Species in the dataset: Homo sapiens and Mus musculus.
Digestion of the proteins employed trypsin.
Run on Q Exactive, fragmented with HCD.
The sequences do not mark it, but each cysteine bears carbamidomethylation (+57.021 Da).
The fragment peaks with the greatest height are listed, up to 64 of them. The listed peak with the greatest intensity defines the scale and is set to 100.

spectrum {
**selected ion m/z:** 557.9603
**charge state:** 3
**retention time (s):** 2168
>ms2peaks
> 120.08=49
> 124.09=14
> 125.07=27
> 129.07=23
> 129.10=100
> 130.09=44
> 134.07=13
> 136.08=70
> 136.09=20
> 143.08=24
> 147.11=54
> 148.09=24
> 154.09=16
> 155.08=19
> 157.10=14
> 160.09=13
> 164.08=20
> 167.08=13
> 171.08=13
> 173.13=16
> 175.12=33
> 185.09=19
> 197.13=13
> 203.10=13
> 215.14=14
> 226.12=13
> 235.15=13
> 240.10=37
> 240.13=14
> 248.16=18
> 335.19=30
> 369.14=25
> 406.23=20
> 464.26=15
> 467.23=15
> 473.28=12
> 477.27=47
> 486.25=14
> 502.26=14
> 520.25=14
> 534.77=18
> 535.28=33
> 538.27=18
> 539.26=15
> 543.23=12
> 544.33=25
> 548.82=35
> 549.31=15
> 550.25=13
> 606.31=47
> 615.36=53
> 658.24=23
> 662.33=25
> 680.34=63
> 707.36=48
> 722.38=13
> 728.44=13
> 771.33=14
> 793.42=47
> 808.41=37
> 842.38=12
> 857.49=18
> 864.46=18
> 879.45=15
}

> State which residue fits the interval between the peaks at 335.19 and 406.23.
Delta = 71.04; match: alanine (A) (residue mass 71.04).

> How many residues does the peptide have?
It has 17 residues.

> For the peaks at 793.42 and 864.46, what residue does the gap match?
Delta = 71.04; match: alanine (A) (residue mass 71.04).

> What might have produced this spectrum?
AALAHSEIATTQ[+0.9840]AASTK (0.99)

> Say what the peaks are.
  147.11 y1
  248.16 y2
  335.19 y3
  406.23 y4
  477.27 y5
  606.31 y6
  707.36 y7
  808.41 y8
  879.45 y9
  143.08 b2
  464.26 b5
  680.34 b7
  793.42 b8
  864.46 b9
  129.10 y1-H2O
  130.09 y1-NH3
  125.07 b2-H2O
  662.33 b7-H2O